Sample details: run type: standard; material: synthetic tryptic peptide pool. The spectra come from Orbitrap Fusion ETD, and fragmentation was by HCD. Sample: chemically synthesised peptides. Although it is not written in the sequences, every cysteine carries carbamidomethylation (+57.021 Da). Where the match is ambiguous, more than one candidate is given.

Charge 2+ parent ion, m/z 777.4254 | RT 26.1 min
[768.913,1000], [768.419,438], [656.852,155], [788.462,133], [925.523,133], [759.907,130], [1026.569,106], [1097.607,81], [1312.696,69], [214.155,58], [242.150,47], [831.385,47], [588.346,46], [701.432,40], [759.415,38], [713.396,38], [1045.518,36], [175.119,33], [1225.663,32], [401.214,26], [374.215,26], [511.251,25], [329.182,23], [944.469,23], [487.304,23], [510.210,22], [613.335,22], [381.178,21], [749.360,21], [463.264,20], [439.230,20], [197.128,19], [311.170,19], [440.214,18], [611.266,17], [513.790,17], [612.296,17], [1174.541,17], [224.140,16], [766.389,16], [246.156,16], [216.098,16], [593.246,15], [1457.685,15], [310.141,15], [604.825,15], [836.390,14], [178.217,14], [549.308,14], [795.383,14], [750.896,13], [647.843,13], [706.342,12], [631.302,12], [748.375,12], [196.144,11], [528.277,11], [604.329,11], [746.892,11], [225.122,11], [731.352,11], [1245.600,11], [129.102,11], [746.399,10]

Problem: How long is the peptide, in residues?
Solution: Peptide length = 14 residues.

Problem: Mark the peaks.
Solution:
m/z 175.12: y(1)
m/z 214.16: a(2)
m/z 216.10: internal SQ
m/z 224.14: b(2)-H2O
m/z 225.12: b(2)-NH3
m/z 242.15: b(2)
m/z 246.16: y(2)
m/z 311.17: b(3)-H2O
m/z 329.18: b(3)
m/z 374.22: y(3)
m/z 439.23: b(4)-H2O
m/z 440.21: b(4)-NH3
m/z 463.26: y(8)++
m/z 487.30: y(4)
m/z 511.25: b(5)-NH3
m/z 513.79: y(9)++
m/z 528.28: b(5)
m/z 549.31: y(10)++
m/z 588.35: y(5)
m/z 604.33: y(11)-H2O++
m/z 604.83: y(11)-NH3++
m/z 612.30: b(6)-NH3
m/z 613.34: y(11)++
m/z 647.84: y(12)-H2O++
m/z 656.85: y(12)++
m/z 701.43: y(6)
m/z 713.40: y(13)++
m/z 748.38: b(7)-H2O
m/z 749.36: b(7)-NH3
m/z 766.39: b(7)
m/z 768.42: precursor-H2O++
m/z 768.91: precursor-NH3++
m/z 788.46: y(7)
m/z 836.39: b(8)-NH3
m/z 925.52: y(8)
m/z 1026.57: y(9)
m/z 1097.61: y(10)
m/z 1225.66: y(11)
m/z 1312.70: y(12)

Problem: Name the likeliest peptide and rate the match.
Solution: QLSQATHSLTLQAR
P(correct): 0.99

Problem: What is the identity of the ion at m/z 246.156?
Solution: The peak at m/z 246.156 belongs to y(2), i.e. the last 2 residues (AR), charge 1+.

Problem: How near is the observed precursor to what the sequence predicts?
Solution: Calculation gives m/z 777.4234, hence an error of +2.6 ppm.

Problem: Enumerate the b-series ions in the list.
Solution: b2, b3, b5 and b7.

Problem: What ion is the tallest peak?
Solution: Assignment for m/z 768.913: precursor-NH3++, i.e. the whole peptide after loss of ammonia.